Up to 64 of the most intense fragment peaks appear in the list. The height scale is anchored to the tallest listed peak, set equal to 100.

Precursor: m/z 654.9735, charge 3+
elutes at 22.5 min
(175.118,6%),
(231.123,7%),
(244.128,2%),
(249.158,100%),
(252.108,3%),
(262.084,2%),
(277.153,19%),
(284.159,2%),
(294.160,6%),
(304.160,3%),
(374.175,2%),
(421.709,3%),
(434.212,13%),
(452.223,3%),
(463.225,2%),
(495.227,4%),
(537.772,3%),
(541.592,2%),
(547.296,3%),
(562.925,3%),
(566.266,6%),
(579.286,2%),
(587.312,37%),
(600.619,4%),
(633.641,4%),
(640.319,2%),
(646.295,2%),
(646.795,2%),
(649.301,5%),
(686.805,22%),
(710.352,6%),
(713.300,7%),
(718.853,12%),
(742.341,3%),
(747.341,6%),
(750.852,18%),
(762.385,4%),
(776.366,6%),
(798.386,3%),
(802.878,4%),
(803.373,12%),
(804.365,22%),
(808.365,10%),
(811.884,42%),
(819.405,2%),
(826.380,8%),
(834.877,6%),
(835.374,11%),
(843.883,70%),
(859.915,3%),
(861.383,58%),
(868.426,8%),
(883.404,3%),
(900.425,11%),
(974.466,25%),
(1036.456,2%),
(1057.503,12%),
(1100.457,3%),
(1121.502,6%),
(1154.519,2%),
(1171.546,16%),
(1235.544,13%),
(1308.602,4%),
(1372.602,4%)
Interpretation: YIADKHNM[Oxidation]LGGC[Carbamidomethyl]PK[Carboxymethyl]ER (prob. 0.75)
Marked peaks: y1 (175.118) | int(DK) (244.128) | a2 (249.158) | int(HN) (252.108) | int(NM[Oxidation]) (262.084) | b2 (277.153) | int(PK[Carboxymethyl]) (284.159) | y4 2+ (294.160) | y2 (304.160) | y5 2+ (374.175) | b7 2+ (421.709) | int(ADKH) (452.223) | b8 2+ (495.227) | y14 3+ (562.925) | y4 (587.312) | y15 3+ (600.619) | precursor-CH4SO 3+ (633.641) | precursor-NH3 3+ (649.301) | y11 2+ (686.805) | b6-H2O (710.352) | y12-CH4SO 2+ (718.853) | y12-NH3 2+ (742.341) | y5 (747.341) | y12 2+ (750.852) | y13-CH4SO 2+ (776.366) | y6 (804.365) | y13 2+ (808.365) | y14-CH4SO 2+ (811.884) | y14-H2O 2+ (834.877) | y14-NH3 2+ (835.374) | y14 2+ (843.883) | y7 (861.383) | y15-CH4SO 2+ (868.426) | y15 2+ (900.425) | y8 (974.466) | y9-CH4SO (1057.503) | y9 (1121.502) | y10-CH4SO (1171.546) | y10 (1235.544) | y11-CH4SO (1308.602) | y11 (1372.602)

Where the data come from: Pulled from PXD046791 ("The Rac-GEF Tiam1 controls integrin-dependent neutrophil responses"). Origin (species): Mus musculus. Experimental condition: material: neutrophils; treatment: fMLP; bait GST-Rac1-G15A; extract: GST-Rac1-G15A pull-down, high-pH reversed-phase fractions. The protease here was trypsin. Acquired on Orbitrap Fusion Lumos with HCD.